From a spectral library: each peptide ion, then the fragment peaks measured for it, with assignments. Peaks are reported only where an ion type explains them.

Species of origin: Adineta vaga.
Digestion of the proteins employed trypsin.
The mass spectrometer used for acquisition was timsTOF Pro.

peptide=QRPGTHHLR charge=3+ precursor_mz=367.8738
'213.134': 455 y3^2
'223.157': 542 internal-HL-28
'251.151': 1321 internal-HL
'267.156': 444 b2-18
'268.140': 1671 b2-17
'271.176': 523 y2-17
'275.125': 820 internal-HH
'285.165': 1230 b2
'288.204': 3403 y2
'365.194': 1498 b3-17
'408.232': 1919 y3-17
'411.248': 1140 a4
'422.217': 1160 b4-17
'425.262': 10000 y3
'439.245': 1190 b4
'512.293': 3662 a5
'522.275': 2502 b5-18
'523.261': 315 b5-17
'540.289': 2632 b5
'562.316': 1232 y4
'645.359': 313 y5-18
'649.351': 4912 a6
'659.340': 1799 b6-18
'660.324': 335 b6-17
'677.348': 2421 b6
'703.371': 356 y6-17
'720.390': 1686 y6
'796.390': 442 b7-18
P(correct): 99%